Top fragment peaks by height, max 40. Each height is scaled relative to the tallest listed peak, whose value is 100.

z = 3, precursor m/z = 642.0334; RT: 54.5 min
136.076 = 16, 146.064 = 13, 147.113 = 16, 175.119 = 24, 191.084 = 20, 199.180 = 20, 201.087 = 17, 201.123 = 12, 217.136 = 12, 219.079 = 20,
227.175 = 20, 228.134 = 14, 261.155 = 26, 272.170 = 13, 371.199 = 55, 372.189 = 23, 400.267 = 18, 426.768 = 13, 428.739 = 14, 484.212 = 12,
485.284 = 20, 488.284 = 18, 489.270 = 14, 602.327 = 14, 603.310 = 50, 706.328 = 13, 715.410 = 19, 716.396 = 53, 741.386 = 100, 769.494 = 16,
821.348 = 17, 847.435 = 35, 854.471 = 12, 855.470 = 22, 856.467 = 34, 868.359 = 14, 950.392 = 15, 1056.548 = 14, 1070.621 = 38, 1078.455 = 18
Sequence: LRLLSSVTAELPEDKPR - probable
Molecular formula: C84H146N24O27
Share of listed intensity explained: 32%
Organism: Homo sapiens
Observed mass: 1923.078 Da
Ions assigned: 175.119 y1 | 272.170 y2 | 400.267 y3 | 741.386 y6 | 371.199 y6++ | 854.471 y7 | 769.494 b7 | 1070.621 b10 | 426.768 b8-H2O++

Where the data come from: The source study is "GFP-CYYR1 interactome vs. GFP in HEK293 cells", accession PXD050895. The sample originates from Homo sapiens. Experimental condition: strain: HEK293; material: cell lysate; extract: GFP-Trap affinity pull-down. Proteolysis was carried out with trypsin. Precursors were fragmented using HCD; instrument: Q Exactive HF-X.